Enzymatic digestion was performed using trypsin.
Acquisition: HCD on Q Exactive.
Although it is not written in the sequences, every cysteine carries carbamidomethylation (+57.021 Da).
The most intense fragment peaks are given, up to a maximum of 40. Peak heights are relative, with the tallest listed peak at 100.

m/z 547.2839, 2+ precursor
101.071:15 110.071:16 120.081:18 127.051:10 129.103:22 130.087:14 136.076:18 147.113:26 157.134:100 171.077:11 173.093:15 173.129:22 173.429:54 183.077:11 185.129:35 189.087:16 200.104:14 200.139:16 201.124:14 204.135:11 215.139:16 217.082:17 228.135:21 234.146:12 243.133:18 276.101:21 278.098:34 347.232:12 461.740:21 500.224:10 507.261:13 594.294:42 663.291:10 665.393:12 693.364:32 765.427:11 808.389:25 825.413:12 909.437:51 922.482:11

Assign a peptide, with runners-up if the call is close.
ALTDVSCLSK
Probability: 99%

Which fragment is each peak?
* 129.103 = y1-18
* 130.087 = y1-17
* 147.113 = y1
* 157.134 = a2
* 173.129 = int. LS-28
* 185.129 = b2
* 189.087 = int. TD-28
* 201.124 = int. LS
* 215.139 = int. LT
* 217.082 = int. TD
* 234.146 = y2
* 347.232 = y3
* 507.261 = y4
* 594.294 = y5
* 693.364 = y6
* 808.389 = y7
* 909.437 = y8

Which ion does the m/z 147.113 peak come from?
Ion: y1. m/z: 147.113. Corresponds to the last residue (K), charge 1+.

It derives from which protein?
Leucine-rich repeat (LRR) family protein (At5g22320, A0A5S9Y680), residues 30 to 39; the same sequence is also encoded elsewhere (other genes: 3).